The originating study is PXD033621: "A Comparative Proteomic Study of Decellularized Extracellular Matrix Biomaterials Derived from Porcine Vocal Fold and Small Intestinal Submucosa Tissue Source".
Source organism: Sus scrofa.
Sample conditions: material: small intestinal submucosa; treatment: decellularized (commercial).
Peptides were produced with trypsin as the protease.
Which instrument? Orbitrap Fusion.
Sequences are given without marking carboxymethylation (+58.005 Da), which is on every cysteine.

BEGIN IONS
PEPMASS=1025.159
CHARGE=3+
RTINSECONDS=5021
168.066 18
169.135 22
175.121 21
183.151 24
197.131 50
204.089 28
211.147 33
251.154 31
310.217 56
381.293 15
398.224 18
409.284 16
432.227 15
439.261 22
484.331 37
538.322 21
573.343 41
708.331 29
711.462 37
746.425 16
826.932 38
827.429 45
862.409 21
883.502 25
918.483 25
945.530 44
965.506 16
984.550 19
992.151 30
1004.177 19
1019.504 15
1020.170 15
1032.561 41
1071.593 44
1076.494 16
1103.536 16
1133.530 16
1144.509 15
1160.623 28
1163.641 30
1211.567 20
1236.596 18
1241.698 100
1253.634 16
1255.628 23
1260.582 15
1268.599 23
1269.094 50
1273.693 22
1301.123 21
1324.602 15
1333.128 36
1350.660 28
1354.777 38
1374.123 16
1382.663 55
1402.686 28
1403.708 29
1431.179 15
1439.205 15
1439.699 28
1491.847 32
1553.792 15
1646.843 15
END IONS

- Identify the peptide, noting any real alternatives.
  VPIVENSECDM[Oxidation]QYHLGLSTGDNIPIVR
Posterior probability: 99%

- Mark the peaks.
  169.14 a2+ | 175.12 y1+ | 197.13 b2+ | 310.22 b3+ | 381.29 a4+ | 409.28 b4+ | 439.26 PIVE internal | 484.33 y4+ | 538.32 b5+ | 711.46 y6+ | 746.43 y14++ | 883.50 y8+ | 965.51 y17++ | 984.55 y9+ | 992.15 y26+++ | 1019.50 precursor-NH3+++ | 1071.59 y10+ | 1103.54 y19++ | 1144.51 b10+ | 1211.57 y21++ | 1236.60 y22-CH4SO++ | 1241.70 y12+ | 1268.60 y22++ | 1269.09 y22++ isotope | 1324.60 y23-NH3++ | 1333.13 y23++ | 1354.78 y13+ | 1374.12 y24-NH3++ | 1382.66 y24++ | 1439.21 y25++ | 1439.70 y25++ isotope | 1491.85 y14+